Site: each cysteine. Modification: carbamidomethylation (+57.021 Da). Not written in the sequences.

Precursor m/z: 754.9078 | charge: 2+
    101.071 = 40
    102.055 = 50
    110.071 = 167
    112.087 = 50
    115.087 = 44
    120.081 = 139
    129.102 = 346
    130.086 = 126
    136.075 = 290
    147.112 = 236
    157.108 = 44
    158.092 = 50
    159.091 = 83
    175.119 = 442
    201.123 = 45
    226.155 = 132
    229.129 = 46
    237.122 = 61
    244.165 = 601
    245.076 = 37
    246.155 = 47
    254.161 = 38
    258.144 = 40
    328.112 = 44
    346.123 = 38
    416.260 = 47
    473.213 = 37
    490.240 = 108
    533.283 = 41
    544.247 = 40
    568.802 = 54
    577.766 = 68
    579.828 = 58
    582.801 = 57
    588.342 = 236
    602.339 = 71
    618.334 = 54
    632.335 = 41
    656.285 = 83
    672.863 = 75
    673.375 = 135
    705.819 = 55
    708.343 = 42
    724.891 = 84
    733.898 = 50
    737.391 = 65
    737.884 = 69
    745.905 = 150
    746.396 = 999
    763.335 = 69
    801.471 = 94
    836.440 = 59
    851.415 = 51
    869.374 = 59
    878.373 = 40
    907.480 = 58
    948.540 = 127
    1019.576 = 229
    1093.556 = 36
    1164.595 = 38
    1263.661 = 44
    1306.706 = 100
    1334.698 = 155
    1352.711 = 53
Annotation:
  175.119 y1 +R
  246.155 y2 +A
  416.260 y4 +AV
  602.339 y5 +W
  673.375 y6 +A
  801.471 y7 +K
  948.540 y8 +F
  1019.576 y9 +A
  588.342 y10^2+ +R
  490.240 b4
  708.343 b6 +AF
  836.440 b7 +K
  907.480 b8 +A
  1093.556 b9 +W
  1164.595 b10 +A
  582.801 b10^2+
  1263.661 b11 +V
  632.335 b11^2+
  1334.698 b12 +A
  157.108 y1-H2O
  158.092 y1-NH3
  229.129 y2-NH3
  579.828 y10-NH3^2+
  672.863 y12-NH3^2+
  473.213 b4-NH3
  544.247 b5-NH3
  1306.706 a12
  745.905 p-H2O^2+
  746.396 p-NH3^2+
  533.283 internal-FKAW
  102.055 immonium E
  112.087 immonium R-NH3
  120.081 immonium F
  159.091 immonium W
Best candidate: FGERAFKAWAVAR
Confidence: almost certain, 99%
Runners-up: nothing close
Monoisotopic mass: 1507.8048 Da | Mass error: -2.5 ppm | Intensity explained: 56% | Cleavages seen: 10 of 12 | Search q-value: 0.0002 | Source protein: Albumin (ALB, P02768) | Species: Homo sapiens | Order taken from the database: F1-E3

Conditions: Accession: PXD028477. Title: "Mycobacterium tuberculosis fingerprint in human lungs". The study covers Homo sapiens and Mycobacterium tuberculosis H37Rv. Experimental condition: material: exhaled breath condensate; extract: total protein, trypsin digest. Cleavage enzyme: trypsin. Instrument used: Q Exactive HF-X.